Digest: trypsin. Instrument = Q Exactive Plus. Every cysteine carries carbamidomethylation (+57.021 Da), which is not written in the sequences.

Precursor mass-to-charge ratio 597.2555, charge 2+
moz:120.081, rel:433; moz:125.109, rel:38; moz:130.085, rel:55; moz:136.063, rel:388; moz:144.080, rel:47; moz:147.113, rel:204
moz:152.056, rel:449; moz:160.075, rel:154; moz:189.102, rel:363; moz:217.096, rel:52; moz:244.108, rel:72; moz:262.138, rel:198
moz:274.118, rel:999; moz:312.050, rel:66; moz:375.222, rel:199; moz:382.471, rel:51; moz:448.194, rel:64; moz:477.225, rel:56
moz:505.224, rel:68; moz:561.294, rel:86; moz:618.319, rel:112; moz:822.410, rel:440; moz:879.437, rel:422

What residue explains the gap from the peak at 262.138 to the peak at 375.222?
Observed difference: 113.084. Matching residue: leucine or isoleucine (L/I). Residue mass: 113.084.

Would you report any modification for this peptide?
Yes, list phosphorylation on S1.

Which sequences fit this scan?
S[+79.9663]FGGFGWIDK [firm]

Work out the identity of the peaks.
274.118 (b3-H3PO4); 822.410 (y7); 120.081 (imm(F)); 879.437 (y8); 147.113 (y1); 375.222 (y3); 262.138 (y2); 618.319 (y5); 561.294 (y4); 244.108 (GW internal); 448.194 (GFGW internal); 130.085 (y1-NH3); 217.096 (b2-H3PO4)

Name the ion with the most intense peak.
m/z 274.118 is b3-H3PO4: the first 3 residues (SFG), charge 1+ after loss of phosphoric acid.

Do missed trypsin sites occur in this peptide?
None.